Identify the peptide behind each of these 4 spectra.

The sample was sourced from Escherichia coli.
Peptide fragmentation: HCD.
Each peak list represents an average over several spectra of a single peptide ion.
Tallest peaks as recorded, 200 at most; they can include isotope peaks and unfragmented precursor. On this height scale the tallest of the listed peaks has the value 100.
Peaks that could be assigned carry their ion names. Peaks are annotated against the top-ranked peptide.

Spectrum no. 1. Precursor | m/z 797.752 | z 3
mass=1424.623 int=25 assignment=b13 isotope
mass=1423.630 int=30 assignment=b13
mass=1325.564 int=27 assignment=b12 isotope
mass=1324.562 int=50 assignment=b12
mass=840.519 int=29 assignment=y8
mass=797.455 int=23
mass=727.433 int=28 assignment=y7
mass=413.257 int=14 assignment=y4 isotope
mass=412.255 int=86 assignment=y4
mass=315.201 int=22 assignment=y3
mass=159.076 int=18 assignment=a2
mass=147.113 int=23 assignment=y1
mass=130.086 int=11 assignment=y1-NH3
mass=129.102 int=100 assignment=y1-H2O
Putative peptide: DADGTTRLEYSDVKITTLPPAK (prob. 0.90)

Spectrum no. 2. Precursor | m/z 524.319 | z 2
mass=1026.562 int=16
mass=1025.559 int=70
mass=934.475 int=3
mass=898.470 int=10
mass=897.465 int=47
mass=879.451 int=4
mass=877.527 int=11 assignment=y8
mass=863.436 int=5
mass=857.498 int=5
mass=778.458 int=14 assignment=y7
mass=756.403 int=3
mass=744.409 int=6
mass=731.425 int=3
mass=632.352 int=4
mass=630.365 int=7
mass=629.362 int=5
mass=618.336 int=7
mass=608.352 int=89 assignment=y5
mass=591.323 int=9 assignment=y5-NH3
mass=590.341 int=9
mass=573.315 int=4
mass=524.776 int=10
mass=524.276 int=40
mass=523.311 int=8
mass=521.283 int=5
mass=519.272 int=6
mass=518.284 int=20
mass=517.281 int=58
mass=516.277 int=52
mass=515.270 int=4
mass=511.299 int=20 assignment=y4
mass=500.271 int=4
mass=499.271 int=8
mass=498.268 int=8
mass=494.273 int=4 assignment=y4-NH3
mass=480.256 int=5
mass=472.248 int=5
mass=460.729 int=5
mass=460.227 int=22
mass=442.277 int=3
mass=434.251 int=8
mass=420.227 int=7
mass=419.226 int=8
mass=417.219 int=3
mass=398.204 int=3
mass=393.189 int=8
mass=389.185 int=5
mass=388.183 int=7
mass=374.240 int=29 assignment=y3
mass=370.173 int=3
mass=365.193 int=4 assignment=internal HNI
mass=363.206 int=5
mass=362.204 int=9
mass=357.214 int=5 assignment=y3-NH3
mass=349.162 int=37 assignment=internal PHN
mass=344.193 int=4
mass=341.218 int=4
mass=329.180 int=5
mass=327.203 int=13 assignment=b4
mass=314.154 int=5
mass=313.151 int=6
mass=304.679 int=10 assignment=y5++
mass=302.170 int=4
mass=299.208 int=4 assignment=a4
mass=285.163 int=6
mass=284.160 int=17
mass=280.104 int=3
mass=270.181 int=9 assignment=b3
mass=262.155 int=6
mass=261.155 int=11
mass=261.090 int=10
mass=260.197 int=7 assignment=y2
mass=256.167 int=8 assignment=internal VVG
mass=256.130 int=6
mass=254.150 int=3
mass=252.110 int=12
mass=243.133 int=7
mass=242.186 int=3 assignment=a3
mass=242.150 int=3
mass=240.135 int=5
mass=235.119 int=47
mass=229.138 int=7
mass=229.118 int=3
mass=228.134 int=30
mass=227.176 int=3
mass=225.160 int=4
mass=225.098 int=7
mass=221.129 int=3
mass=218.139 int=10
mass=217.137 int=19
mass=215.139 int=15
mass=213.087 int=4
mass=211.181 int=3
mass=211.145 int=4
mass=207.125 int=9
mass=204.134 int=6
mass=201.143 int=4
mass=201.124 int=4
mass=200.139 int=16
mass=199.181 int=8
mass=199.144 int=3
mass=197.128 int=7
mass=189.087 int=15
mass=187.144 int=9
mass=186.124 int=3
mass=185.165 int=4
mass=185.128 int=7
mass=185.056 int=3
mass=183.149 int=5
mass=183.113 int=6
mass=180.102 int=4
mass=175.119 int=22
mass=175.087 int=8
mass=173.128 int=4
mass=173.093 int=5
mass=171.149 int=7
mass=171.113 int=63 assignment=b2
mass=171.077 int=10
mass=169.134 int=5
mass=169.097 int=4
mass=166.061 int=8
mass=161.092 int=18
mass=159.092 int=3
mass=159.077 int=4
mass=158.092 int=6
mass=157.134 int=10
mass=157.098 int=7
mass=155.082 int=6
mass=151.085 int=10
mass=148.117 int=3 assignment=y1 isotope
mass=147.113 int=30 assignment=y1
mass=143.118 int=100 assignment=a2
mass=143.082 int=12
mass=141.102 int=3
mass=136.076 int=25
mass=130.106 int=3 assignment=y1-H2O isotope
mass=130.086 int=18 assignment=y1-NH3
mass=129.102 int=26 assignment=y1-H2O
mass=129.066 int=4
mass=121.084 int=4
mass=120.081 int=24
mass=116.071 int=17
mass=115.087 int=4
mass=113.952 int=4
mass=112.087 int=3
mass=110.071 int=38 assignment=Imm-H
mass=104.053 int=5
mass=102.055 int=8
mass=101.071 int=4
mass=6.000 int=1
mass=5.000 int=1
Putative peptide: AVVGIPHNIK (prob. 0.99)

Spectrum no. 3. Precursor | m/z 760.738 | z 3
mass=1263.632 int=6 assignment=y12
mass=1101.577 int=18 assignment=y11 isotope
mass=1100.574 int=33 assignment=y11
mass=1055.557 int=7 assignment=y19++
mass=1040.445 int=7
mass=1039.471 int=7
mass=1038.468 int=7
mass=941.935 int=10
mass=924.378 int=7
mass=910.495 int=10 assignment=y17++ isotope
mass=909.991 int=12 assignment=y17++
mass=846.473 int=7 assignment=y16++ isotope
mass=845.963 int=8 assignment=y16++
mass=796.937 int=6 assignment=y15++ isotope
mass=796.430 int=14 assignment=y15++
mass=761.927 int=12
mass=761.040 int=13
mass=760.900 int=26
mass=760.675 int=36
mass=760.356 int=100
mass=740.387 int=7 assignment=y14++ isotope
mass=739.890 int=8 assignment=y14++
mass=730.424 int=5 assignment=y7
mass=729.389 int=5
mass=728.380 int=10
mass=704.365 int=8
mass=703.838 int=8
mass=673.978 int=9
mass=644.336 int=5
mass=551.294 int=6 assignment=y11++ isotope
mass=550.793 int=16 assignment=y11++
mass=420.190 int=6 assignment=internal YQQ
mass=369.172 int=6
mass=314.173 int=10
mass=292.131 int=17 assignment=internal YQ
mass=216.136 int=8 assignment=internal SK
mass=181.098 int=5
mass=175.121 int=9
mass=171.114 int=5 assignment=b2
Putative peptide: AVYQQVISKYPGTDGAKQAQK (prob. 0.90)

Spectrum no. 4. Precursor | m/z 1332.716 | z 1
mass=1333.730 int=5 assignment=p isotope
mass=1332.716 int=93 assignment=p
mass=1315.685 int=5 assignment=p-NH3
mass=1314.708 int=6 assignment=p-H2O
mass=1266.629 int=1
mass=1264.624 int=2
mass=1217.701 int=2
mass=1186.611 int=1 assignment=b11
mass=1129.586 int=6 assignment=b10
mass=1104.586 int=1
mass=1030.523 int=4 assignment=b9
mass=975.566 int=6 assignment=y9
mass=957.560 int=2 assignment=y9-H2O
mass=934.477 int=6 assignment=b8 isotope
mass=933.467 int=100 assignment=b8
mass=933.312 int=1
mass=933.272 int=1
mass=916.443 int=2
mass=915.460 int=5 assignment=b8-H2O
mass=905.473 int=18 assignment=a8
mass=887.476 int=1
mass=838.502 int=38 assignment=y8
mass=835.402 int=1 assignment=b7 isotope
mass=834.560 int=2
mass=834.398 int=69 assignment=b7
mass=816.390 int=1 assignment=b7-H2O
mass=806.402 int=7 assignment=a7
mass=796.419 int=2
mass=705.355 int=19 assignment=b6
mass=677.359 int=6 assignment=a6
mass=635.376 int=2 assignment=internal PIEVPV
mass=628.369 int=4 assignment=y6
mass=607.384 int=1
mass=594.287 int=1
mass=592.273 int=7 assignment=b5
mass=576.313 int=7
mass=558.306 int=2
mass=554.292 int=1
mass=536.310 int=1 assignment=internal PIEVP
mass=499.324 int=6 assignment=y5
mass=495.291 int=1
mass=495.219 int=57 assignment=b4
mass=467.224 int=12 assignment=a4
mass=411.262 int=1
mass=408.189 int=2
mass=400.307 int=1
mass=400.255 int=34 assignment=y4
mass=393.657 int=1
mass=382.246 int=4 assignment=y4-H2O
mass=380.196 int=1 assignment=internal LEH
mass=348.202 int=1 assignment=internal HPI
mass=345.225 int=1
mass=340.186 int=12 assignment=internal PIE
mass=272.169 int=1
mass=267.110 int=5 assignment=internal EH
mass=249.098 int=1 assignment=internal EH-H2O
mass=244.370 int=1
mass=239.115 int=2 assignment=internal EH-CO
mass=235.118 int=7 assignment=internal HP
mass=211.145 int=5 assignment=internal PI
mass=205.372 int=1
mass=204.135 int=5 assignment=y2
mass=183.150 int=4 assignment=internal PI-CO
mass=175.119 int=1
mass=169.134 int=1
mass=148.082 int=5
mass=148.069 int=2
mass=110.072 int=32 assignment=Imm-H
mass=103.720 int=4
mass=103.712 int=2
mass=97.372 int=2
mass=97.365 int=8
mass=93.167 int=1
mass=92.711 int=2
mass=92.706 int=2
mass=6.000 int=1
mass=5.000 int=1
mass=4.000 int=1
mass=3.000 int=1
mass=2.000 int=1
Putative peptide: DLEHPIEVPVGK (prob. 0.99)